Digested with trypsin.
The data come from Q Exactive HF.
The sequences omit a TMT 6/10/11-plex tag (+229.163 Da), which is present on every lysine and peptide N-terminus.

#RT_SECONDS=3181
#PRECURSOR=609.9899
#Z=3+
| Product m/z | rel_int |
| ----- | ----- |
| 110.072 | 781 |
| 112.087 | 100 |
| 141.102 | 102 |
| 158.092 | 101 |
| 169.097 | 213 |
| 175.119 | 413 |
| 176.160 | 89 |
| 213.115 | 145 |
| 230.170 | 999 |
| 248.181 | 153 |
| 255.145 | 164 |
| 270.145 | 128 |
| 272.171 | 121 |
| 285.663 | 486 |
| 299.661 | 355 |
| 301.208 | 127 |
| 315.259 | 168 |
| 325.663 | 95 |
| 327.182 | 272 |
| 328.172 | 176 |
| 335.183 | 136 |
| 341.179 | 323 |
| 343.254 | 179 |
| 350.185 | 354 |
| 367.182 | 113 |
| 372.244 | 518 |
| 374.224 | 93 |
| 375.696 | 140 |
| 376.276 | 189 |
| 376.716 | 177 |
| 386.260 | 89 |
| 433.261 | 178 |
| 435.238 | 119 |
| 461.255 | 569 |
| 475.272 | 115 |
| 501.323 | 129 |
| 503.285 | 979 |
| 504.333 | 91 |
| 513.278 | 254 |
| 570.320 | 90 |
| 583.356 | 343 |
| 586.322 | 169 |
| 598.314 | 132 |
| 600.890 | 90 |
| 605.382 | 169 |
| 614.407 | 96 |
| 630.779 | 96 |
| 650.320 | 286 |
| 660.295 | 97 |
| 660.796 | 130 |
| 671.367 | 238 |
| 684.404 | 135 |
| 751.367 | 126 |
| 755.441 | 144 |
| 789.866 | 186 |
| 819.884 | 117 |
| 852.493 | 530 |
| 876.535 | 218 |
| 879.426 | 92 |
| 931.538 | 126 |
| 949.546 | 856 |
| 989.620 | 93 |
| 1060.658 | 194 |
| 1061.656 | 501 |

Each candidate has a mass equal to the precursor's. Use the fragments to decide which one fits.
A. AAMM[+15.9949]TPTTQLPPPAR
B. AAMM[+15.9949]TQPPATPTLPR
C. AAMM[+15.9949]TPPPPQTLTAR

B, namely AAMM[+15.9949]TQPPATPTLPR.

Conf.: 0.98
Fragment matches: 230.170 tag ion, 503.285 b(3), 949.546 y(9), 852.493 y(8), 372.244 b(2), 175.119 y(1), 583.356 y(5), 650.320 b(4), 586.322 b(4)-CH4SO, 255.145 y(2)-NH3, 755.441 y(7), 684.404 y(6), 270.145 internal PAT, 301.208 b(1), 931.538 y(9)-H2O, 751.367 b(5), 272.171 y(2), 475.272 y(9)²⁺, 158.092 y(1)-NH3, 112.087 Imm-R-NH3, 879.426 b(6)